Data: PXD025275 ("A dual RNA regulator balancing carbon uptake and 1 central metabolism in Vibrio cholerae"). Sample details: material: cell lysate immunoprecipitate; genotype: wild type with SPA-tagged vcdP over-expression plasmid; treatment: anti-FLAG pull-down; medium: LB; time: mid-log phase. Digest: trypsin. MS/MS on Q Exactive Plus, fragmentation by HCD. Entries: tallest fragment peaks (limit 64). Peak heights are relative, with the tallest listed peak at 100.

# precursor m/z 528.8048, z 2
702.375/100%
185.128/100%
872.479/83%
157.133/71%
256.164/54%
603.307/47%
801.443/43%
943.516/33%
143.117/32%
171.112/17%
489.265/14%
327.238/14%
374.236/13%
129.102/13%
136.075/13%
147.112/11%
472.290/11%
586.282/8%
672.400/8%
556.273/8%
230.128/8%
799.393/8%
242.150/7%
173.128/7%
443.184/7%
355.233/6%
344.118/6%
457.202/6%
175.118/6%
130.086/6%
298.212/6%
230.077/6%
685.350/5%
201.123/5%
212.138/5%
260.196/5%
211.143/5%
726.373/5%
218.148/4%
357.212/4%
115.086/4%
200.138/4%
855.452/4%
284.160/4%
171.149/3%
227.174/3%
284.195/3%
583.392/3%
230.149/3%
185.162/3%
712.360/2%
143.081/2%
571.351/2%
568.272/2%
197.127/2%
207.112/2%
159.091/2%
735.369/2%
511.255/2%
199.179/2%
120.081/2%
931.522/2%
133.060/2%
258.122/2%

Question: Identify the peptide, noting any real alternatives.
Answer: LAAVVNDNLK 0.99

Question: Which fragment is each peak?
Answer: 115.086 is internal-AA-CO, 129.102 is y1-H2O, 130.086 is y1-NH3, 143.081 is internal-AA, 143.117 is internal-AV-CO, 147.112 is y1, 157.133 is a2, 171.112 is internal-AV, 185.128 is b2, 230.077 is internal-ND, 242.150 is internal-AAV, 256.164 is b3, 260.196 is y2, 327.238 is a4, 344.118 is internal-NDN, 355.233 is b4, 357.212 is y3-NH3, 374.236 is y3, 443.184 is internal-VNDN, 457.202 is internal-NDNL, 489.265 is y4, 586.282 is y5-NH3, 603.307 is y5, 685.350 is y6-NH3, 702.375 is y6, 801.443 is y7, 855.452 is y8-NH3, 872.479 is y8, 943.516 is y9